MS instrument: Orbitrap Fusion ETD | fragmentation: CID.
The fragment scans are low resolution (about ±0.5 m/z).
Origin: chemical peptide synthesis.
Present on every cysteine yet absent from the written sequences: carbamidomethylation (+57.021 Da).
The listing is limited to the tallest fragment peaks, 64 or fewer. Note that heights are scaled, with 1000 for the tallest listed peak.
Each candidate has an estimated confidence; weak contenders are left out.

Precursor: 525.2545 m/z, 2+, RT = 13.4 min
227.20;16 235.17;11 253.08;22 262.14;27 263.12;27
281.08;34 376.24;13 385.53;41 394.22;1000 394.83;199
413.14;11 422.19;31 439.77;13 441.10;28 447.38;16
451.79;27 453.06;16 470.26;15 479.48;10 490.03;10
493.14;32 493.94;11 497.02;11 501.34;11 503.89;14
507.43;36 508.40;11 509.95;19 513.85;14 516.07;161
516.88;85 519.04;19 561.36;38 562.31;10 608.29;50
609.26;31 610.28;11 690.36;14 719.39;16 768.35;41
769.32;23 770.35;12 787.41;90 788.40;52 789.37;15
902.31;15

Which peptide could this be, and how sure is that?
* FDPENSKGR, confident, 98%

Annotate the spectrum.
y7 2+ at 394.22, y8 2+ at 451.79, parent-H2O 2+ at 516.07, y5 at 561.36, y5 isotope at 562.31, y7 at 787.41, y7 isotope at 788.40

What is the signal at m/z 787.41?
The ion y7 gives the peak at m/z 787.41; it corresponds to the last 7 residues (PENSKGR), charge 1+.

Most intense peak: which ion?
Ion y7 2+ is the peak at m/z 394.22: the last 7 residues (PENSKGR), charge 2+.

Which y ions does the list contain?
y5, y7 and y8.